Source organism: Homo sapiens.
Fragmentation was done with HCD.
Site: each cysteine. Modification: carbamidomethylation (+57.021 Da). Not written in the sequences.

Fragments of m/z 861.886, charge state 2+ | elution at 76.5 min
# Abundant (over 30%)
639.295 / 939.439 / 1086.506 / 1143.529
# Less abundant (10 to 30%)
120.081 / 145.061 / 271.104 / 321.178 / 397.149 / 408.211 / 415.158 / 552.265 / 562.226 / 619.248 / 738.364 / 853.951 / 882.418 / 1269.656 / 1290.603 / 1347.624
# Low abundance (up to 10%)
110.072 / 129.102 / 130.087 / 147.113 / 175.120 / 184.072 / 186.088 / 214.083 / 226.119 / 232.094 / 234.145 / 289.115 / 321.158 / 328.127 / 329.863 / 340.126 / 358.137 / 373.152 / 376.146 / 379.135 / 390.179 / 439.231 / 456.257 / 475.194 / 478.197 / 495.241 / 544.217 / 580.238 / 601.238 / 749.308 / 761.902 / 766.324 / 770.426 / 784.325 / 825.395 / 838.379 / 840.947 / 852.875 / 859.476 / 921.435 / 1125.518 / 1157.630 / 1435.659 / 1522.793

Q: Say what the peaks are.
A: y(1) (147.113); y(2) (234.145); y(3) (321.178); y(4) (408.211); y(5) (495.241); y(6) (552.265); y(7) (639.295); y(8) (738.364); y(9) (825.395); y(10) (882.418); y(11) (939.439); y(12) (1086.506); y(13) (1143.529); y(14) (1290.603); y(15) (1347.624); b(2) (145.061); b(3) (232.094); b(4) (289.115); b(5) (376.146); b(7) (580.238); b(9) (784.325); y(1)-H2O (129.102); y(1)-NH3 (130.087); y(11)-H2O (921.435); y(13)-H2O (1125.518); b(3)-H2O (214.083); b(4)-H2O (271.104); b(5)-H2O (358.137); b(6)-H2O (415.158); b(7)-H2O (562.226); b(8)-H2O (619.248); b(9)-H2O (766.324); p-H2O++ (852.875); Imm-F (120.081)

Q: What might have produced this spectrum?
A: SGSGSGFGFGGSVSGSSSSK
P(correct): 99%